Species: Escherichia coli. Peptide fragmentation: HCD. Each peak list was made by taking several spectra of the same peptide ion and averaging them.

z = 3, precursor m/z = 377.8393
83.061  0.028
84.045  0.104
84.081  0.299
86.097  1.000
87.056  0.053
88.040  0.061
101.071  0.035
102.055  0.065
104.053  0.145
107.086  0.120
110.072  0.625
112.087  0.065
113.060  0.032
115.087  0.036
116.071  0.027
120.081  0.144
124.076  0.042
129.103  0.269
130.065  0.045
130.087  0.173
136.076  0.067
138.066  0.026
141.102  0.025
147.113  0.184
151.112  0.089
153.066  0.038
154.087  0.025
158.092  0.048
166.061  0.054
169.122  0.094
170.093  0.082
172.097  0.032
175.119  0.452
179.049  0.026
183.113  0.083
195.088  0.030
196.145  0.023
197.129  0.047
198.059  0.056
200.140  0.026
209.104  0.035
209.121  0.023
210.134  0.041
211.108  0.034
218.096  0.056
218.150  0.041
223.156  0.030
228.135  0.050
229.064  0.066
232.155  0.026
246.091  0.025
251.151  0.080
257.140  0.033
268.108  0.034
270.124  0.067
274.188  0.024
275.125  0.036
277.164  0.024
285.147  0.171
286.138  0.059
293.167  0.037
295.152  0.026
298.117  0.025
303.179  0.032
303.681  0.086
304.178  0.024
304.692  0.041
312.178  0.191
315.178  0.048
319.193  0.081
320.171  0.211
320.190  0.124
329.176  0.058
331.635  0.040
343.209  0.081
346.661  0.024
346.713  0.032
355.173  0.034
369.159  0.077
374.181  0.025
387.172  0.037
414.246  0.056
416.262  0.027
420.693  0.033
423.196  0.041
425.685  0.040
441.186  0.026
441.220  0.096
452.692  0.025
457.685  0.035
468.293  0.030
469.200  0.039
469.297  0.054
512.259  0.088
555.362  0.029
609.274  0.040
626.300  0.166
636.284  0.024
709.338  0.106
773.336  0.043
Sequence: LNMM(+15.99)NAEHR (98%)
Mods: oxidation on M4 | Molecular formula: C44H74N16O15S2 | From protein: Probable Fe(2+)-trafficking protein (yggX, P0A8P3) | Location: 55-63 | Residues the ladder does not order: L1-N2
Peaks accounted for:
175.119 → y1
312.178 → y2
441.220 → y3
512.259 → y4
626.300 → y5
773.336 → y6
387.172 → y6²⁺
452.692 → y7²⁺
228.135 → b2
158.092 → y1-NH3
295.152 → y2-NH3
609.274 → y5-NH3
709.338 → y6-CH4SO
355.173 → y6-CH4SO²⁺
420.693 → y7-CH4SO²⁺
211.108 → b2-NH3
200.140 → a2
84.045 → imm(E-H2O)
86.097 → imm(L/I)
87.056 → imm(N)
102.055 → imm(E)
104.053 → imm(M)
110.072 → imm(H)
112.087 → imm(R-NH3)